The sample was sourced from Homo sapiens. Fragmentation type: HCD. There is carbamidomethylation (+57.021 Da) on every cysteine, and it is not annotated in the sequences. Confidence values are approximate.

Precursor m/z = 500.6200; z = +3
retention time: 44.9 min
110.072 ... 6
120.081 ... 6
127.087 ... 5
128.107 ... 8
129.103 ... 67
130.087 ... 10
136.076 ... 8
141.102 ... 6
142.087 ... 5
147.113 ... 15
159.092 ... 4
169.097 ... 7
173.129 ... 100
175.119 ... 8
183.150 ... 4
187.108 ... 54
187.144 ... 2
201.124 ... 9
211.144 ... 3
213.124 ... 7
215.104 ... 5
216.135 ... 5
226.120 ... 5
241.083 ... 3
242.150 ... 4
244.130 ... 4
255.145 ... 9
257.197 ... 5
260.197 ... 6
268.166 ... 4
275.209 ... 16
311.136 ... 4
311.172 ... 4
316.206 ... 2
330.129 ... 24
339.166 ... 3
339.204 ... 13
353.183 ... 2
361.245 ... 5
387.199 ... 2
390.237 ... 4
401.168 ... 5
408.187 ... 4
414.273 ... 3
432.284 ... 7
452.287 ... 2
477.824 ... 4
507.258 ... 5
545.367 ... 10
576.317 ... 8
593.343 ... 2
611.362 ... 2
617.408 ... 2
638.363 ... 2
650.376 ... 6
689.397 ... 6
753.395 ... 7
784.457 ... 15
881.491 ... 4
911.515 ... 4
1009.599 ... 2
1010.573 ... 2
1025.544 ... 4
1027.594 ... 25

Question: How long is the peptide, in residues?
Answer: 13 residues in total.

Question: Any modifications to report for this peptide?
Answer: No, there is none to report.

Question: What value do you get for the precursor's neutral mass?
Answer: Subtract 1.00728 from the m/z and multiply the result by 3: 1498.838 Da.

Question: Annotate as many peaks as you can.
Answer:
- 147.113: y1
- 275.209: y2
- 390.237: y3
- 576.317: y4
- 689.397: y5
- 1027.594: y8
- 650.376: y11++
- 201.124: b2
- 129.103: y1-H2O
- 130.087: y1-NH3
- 257.197: y2-H2O
- 187.108: y3-NH3++
- 1010.573: y8-NH3
- 173.129: a2
- 183.150: int. PL-CO
- 211.144: int. PL
- 216.135: int. SK
- 242.150: int. LQ
- 244.130: int. DK
- 339.204: int. PLQ
- 452.287: int. PLQI
- 638.363: int. PLQIW
- 753.395: int. PLQIWD
- 159.092: immonium W

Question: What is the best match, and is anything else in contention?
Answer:
1. SIGSKPLQIWDKK [probable, 90%]